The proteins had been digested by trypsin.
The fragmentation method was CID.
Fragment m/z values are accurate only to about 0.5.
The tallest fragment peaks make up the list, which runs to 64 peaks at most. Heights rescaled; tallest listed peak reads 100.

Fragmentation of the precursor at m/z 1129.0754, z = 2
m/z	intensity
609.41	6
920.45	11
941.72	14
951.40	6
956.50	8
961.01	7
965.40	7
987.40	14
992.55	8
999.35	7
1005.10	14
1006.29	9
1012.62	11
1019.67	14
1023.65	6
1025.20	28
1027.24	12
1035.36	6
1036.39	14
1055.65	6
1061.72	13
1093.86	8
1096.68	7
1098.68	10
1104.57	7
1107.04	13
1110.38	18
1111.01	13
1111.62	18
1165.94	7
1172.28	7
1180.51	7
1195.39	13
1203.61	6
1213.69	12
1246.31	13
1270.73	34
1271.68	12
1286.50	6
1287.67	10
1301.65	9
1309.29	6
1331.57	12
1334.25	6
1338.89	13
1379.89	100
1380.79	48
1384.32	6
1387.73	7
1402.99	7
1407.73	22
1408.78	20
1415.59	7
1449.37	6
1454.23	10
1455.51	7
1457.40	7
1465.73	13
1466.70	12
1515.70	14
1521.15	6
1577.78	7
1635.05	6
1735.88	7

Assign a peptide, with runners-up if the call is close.
1. STVSFSAGLHGWAFTLTTFAR (prob. 0.99)

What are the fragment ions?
{"b_6": 609.41, "y_8": 956.50, "b_10": 987.40, "y_19(2+)": 1035.36, "y_10": 1213.69, "y_11": 1270.73, "y_11 iso1": 1271.68, "b_13": 1301.65, "y_12": 1407.73, "y_12 iso1": 1408.78, "y_14": 1577.78}

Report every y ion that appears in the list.
y8, y10, y11, y12, y14 and y19.